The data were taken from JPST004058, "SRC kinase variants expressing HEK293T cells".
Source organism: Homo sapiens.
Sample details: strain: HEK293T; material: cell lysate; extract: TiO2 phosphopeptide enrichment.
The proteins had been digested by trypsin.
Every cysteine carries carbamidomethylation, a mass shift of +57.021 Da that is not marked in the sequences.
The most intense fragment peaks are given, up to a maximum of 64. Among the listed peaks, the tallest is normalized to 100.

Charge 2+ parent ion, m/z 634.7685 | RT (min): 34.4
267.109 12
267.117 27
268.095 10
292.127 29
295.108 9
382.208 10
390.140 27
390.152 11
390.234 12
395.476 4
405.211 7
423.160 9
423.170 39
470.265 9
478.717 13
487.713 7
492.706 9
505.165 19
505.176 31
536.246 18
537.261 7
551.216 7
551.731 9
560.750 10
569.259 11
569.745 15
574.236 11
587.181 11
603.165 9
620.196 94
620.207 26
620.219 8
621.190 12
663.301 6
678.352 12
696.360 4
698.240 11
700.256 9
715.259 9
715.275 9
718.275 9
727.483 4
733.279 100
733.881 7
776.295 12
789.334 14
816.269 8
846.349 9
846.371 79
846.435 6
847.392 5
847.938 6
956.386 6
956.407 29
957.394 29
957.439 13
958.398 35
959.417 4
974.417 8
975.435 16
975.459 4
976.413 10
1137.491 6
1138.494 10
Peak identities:
  267.117 a2
  292.127 int(YQ)
  295.108 b2
  390.140 y2
  405.211 int(YQL)
  423.170 b3
  478.717 y7-H2O 2+
  487.713 y7 2+
  505.165 y3
  536.246 b4
  603.165 y4-NH3
  620.196 y4
  715.275 y5-H2O
  733.279 y5
  846.371 y6
  956.407 y7-H2O
  957.394 y7-NH3
  958.398 y7-NH3 iso1
  974.417 y7
  1137.491 y8
Candidates, best first: {"MYQLLDDY(+79.97)K": "confident"}
Error: +2.2 ppm; Backbone bonds with an ion: 7 of 8; Termini: one end was not made by the enzyme